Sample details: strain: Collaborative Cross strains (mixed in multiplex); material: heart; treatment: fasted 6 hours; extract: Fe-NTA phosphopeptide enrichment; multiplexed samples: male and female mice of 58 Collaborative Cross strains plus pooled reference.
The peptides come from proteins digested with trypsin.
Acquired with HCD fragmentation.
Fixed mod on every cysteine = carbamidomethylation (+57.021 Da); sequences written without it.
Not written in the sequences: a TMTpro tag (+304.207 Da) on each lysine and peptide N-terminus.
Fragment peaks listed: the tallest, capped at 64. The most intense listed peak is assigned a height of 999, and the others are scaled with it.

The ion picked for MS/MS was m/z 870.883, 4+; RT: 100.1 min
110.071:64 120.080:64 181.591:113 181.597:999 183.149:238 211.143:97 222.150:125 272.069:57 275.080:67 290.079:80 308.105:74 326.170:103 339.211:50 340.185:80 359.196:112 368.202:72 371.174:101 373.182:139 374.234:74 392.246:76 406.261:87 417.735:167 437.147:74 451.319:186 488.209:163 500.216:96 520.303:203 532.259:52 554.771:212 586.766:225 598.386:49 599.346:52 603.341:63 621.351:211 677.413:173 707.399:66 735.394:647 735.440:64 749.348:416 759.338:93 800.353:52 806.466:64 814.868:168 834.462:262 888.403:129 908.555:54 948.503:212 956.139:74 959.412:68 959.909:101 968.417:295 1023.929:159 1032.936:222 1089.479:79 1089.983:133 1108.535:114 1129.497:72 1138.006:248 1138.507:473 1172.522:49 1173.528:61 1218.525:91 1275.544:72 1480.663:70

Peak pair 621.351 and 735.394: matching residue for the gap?
Gap of 114.043 observed, consistent with residue mass 114.043 for asparagine (N).

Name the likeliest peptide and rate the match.
TNTNVNCPIECFMPLDVQADRDDS[Phospho]RE
ID confidence: 99%

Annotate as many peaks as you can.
[(120.080, "immonium F"), (183.149, "internal PI-CO"), (211.143, "internal PI"), (272.069, "internal EC-H2O"), (275.080, "internal NC"), (290.079, "internal EC"), (308.105, "internal CF"), (326.170, "internal PLD"), (340.185, "internal PIE"), (371.174, "internal CPI"), (373.182, "y3-H3PO4+"), (406.261, "b1+"), (437.147, "internal ECF"), (488.209, "y4-H3PO4+"), (500.216, "internal CPIE"), (520.303, "b2+"), (586.766, "y10-H3PO4++"), (603.341, "b3-H2O+"), (621.351, "b3+"), (707.399, "a4+"), (735.394, "b4+"), (749.348, "y13-H3PO4++"), (759.338, "y6-H3PO4+"), (806.466, "a5+"), (814.868, "y14-H3PO4++"), (834.462, "b5+"), (888.403, "y15-H3PO4++"), (948.503, "b6+"), (968.417, "y16-H3PO4++"), (1032.936, "y17-H3PO4++"), (1089.479, "y18-H3PO4++"), (1089.983, "y18-H3PO4++ 13C"), (1108.535, "b7+"), (1138.006, "y19-H3PO4++"), (1138.507, "y19-H3PO4++ 13C"), (1172.522, "y10-H3PO4+"), (1173.528, "y10-H3PO4+ 13C")]

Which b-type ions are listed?
b1, b2, b3, b4, b5, b6 and b7.

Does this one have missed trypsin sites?
2, C-terminal to R21 and R25.

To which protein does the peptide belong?
Fibronectin (Fn1, P11276), residues 2452 to 2477.

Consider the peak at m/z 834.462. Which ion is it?
mz=834.462; ion=b5+; description=the first 5 residues (TNTNV), charge 1+